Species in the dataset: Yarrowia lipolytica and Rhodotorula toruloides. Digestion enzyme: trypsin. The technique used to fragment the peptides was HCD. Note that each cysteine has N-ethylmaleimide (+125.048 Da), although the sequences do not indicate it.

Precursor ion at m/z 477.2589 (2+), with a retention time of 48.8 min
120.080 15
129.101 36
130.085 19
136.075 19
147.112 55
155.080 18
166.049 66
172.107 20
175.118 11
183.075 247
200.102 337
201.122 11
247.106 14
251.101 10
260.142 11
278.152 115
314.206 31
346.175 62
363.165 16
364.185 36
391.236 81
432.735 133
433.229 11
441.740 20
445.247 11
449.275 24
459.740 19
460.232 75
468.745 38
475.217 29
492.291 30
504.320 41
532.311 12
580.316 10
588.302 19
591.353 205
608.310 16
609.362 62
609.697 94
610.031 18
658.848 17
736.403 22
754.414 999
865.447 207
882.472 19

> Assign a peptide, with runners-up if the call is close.
AQYSLLMK (99%)

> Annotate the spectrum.
y1 (147.112), y2 (278.152), y3 (391.236), y4 (504.320), y5 (591.353), y6 (754.414), y7 (882.472), y7^2+ (441.740), b2 (200.102), b3 (363.165), y1-H2O (129.101), y1-NH3 (130.085), y2-H2O (260.142), y6-H2O (736.403), y7-NH3 (865.447), y7-H2O^2+ (432.735), y7-NH3^2+ (433.229), b2-NH3 (183.075), a2 (172.107), precursor-NH3^2+ (468.745), int SL (201.122), int YS (251.101), int SLL (314.206), int YSL-H2O (346.175), int YSL (364.185), int SLLM (445.247), Imm-Y (136.075)